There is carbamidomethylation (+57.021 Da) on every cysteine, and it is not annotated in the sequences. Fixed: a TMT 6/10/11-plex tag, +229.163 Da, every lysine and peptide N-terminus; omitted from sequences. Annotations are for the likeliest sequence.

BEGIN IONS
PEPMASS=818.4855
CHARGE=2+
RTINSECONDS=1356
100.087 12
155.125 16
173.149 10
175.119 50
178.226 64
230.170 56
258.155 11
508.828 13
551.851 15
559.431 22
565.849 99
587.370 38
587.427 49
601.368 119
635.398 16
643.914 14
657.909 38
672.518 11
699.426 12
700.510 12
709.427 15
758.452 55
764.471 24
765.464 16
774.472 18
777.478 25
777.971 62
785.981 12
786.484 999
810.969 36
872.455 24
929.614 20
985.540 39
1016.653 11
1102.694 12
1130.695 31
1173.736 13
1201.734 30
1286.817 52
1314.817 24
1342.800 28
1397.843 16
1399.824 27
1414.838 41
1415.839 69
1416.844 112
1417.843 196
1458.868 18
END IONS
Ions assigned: y1 +R 175.119; b1 +K 587.427; b2 +I 700.510; b4 +TQ 929.614; b5 +S 1016.653; b5²⁺ 508.828; b6 +N 1130.695; b6²⁺ 565.849; b7 +A 1201.734; b7²⁺ 601.368; b8 +I 1314.817; b8²⁺ 657.909; y2-CH4SO 258.155; y8-CH4SO 872.455; y9-CH4SO 985.540; b9-CH4SO 1397.843; a1 559.431; a2 672.518; a6 1102.694; a7 1173.736; a8 1286.817; prec-CH4SO²⁺ 786.484; intact tag 230.170
Rank 1: KITQSNAIM(+15.99)R
Confidence: firm, 99%
Modified residues: oxidation on M9 | Calculated mass: 1634.9544 Da | Error: +1.3 ppm | Bonds covered: 8 of 9 | Neutral mass: 1634.956 Da

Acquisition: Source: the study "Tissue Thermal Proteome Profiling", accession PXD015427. Sample organism: Rattus norvegicus. Enzymatic digestion was performed using trypsin. Peptides were fragmented with HCD and the spectra were recorded on Q Exactive.